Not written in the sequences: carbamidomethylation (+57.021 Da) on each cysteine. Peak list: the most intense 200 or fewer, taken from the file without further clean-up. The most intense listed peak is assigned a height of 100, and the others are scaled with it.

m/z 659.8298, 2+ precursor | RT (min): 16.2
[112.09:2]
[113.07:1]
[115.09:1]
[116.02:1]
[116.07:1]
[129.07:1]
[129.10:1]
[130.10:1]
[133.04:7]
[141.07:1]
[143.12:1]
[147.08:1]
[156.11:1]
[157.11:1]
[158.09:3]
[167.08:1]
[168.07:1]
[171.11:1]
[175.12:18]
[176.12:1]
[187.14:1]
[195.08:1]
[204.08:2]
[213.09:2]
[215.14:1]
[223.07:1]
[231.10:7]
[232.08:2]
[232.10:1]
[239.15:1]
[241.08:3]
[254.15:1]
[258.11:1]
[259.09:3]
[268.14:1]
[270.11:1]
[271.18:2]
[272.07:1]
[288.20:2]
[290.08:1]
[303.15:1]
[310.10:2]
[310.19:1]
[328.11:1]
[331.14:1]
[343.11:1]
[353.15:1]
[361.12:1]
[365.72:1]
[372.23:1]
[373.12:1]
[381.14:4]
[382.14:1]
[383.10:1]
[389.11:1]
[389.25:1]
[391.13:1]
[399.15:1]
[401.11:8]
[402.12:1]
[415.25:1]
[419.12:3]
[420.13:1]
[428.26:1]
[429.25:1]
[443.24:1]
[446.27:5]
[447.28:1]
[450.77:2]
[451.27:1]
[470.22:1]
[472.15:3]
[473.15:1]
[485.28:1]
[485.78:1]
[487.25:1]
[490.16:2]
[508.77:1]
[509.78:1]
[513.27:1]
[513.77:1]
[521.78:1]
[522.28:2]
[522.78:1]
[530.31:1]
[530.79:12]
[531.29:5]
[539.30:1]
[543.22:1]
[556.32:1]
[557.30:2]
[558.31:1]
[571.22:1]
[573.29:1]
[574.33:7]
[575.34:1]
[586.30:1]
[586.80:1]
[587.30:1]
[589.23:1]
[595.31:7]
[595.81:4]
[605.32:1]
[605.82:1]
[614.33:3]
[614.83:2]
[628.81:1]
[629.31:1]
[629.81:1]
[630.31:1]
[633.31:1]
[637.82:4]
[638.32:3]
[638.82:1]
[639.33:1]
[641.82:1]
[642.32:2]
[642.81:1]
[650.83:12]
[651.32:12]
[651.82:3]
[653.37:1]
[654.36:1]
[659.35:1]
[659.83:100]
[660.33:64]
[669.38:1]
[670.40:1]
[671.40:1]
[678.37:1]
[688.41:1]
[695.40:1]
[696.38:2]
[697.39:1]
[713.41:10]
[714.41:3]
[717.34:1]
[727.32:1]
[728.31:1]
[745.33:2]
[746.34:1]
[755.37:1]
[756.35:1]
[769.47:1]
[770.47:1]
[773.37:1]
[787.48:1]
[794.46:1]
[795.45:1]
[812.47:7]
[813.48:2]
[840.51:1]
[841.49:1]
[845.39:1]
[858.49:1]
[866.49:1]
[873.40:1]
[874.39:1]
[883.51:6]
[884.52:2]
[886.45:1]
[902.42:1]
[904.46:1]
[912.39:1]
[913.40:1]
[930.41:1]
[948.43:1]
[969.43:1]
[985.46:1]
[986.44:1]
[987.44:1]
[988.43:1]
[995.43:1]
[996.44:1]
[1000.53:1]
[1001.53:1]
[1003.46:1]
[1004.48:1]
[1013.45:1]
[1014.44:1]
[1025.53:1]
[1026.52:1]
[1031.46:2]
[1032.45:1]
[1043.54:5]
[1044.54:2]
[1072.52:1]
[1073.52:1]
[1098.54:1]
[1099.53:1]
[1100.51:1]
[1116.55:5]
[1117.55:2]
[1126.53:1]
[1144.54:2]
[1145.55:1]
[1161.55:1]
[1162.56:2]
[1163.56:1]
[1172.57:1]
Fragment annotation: 175.12 -> y1+, 288.20 -> y2+, 389.25 -> y3+, 446.27 -> y4+, 574.33 -> y5+, 365.72 -> y6++, 415.25 -> y7++, 450.77 -> y8++, 530.79 -> y9++, 595.31 -> y10++, 259.09 -> b2+, 419.12 -> b3+, 490.16 -> b4+, 589.23 -> b5+, 745.33 -> b6+, 873.40 -> b7+, 930.41 -> b8+, 1031.46 -> b9+, 1144.54 -> b10+, 157.11 -> y1-H2O+, 158.09 -> y1-NH3+, 271.18 -> y2-NH3+, 372.23 -> y3-NH3+, 428.26 -> y4-H2O+, 429.25 -> y4-NH3+, 556.32 -> y5-H2O+, 557.30 -> y5-NH3+, 713.41 -> y6-NH3+, 812.47 -> y7-NH3+, 883.51 -> y8-NH3+, 1043.54 -> y9-NH3+, 521.78 -> y9-H2O++, 522.28 -> y9-NH3++, 586.30 -> y10-H2O++, 586.80 -> y10-NH3++, 241.08 -> b2-H2O+, 401.11 -> b3-H2O+, 472.15 -> b4-H2O+, 571.22 -> b5-H2O+, 727.32 -> b6-H2O+, 728.31 -> b6-NH3+, 912.39 -> b8-H2O+, 1013.45 -> b9-H2O+, 1126.53 -> b10-H2O+, 231.10 -> a2+, 391.13 -> a3+, 845.39 -> a7+, 902.42 -> a8+, 1003.46 -> a9+, 1116.55 -> a10+, 650.83 -> p-H2O++, 659.83 -> p++, 143.12 -> internal-AV-CO, 171.11 -> internal-AV, 187.14 -> internal-TL-CO, 204.08 -> internal-CA-CO, 215.14 -> internal-TL, 232.08 -> internal-CA, 272.07 -> internal-EC-H2O, 290.08 -> internal-EC, 331.14 -> internal-CAV, 343.11 -> internal-ECA-H2O, 361.12 -> internal-ECA, 443.24 -> internal-RQGT, 487.25 -> internal-CAVR, 112.09 -> immonium R-NH3, 133.04 -> immonium C(cam), 176.12 -> y1+ isotope, 232.10 -> a2+ isotope, 402.12 -> b3-H2O+ isotope, 420.13 -> b3+ isotope, 447.28 -> y4+ isotope, 451.27 -> y8++ isotope, 473.15 -> b4-H2O+ isotope, 522.78 -> y9-NH3++ isotope, 531.29 -> y9++ isotope, 558.31 -> y5-NH3+ isotope, 575.34 -> y5+ isotope, 587.30 -> y10-NH3++ isotope, 595.81 -> y10++ isotope, 651.32 -> p-H2O++ isotope, 660.33 -> p++ isotope, 714.41 -> y6-NH3+ isotope, 813.48 -> y7-NH3+ isotope, 874.39 -> b7+ isotope, 884.52 -> y8-NH3+ isotope, 913.40 -> b8-H2O+ isotope, 1032.45 -> b9+ isotope, 1044.54 -> y9-NH3+ isotope, 1117.55 -> a10+ isotope, 1145.55 -> b10+ isotope
Top candidate: EECAVRQGTLR
Confidence: almost certain, 99%
Mods: only the fixed ones
Formula: C52H91N19O19S
Theoretical neutral mass: 1317.6459 Da
Precursor mass error: -0.7 ppm
Explained intensity: 82%
Observed mass: 1317.645 Da
Stretches of unproven order: none

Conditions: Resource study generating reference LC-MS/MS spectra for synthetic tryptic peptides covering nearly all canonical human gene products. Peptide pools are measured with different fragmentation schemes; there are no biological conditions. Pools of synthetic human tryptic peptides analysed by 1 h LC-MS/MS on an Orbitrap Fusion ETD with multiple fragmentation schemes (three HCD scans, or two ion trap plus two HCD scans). Sample conditions: run type: standard. Fragmentation was carried out by HCD. Source: synthetic peptides.